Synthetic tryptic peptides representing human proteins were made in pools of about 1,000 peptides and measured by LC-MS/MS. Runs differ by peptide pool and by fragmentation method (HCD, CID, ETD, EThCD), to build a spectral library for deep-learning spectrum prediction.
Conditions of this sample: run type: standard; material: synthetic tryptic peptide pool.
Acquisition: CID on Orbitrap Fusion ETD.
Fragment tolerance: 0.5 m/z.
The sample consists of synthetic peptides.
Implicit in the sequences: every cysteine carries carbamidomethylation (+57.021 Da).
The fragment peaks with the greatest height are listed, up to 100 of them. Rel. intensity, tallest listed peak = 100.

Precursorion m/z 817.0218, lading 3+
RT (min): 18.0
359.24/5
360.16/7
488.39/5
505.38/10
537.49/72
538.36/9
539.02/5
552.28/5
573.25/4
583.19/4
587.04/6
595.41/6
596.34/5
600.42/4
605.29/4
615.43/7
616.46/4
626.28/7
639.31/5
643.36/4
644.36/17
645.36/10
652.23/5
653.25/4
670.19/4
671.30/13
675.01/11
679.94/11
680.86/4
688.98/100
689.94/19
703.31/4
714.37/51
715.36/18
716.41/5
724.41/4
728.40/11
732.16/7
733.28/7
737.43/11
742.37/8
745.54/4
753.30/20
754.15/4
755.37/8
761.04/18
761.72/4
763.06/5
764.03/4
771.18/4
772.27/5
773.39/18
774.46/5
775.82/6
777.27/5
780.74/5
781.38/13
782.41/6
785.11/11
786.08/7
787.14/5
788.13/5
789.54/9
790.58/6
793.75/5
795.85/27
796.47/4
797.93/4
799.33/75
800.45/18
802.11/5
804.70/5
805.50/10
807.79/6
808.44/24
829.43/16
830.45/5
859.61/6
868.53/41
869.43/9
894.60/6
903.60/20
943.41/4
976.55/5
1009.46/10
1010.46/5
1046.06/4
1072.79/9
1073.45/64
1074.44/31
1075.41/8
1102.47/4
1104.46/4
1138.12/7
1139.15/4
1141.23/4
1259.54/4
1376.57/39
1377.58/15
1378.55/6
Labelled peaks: y3 at 359.24; y4 at 488.39; y6 at 714.37; y7 at 829.43; y8 at 976.55; y9 at 1073.45; y9++ at 537.49; y11 at 1259.54; y16++ at 903.60; y19++ at 1072.79; y20+++ at 761.04; b6 at 644.36; b9 at 943.41; b13 at 1376.57; b13++ at 688.98; b14++ at 737.43; b16++ at 868.53; b19++ at 1046.06; b20++ at 1102.47; b21++ at 1138.12; b6-H2O at 626.28; b13-H2O++ at 679.94; b14-H2O++ at 728.40; b6 M+1 at 645.36; y6 M+1 at 715.36; y7 M+1 at 830.45; y9 M+1 at 1074.44; b13 M+1 at 1377.58
Peptide: PAHNSHPTTCSGEPM(+15.99)DPEEIAR (0.99)
Modifications: oxidation on M15
Formula: C99H153N31O38S2
Precursor error: +0.1 ppm
Bonds covered: 13 of 21
Observed mass: 2448.044 Da
Order taken from the database: P1-A2, N4-H6, P7-T9, C10-S11, G12-E13, P17-E18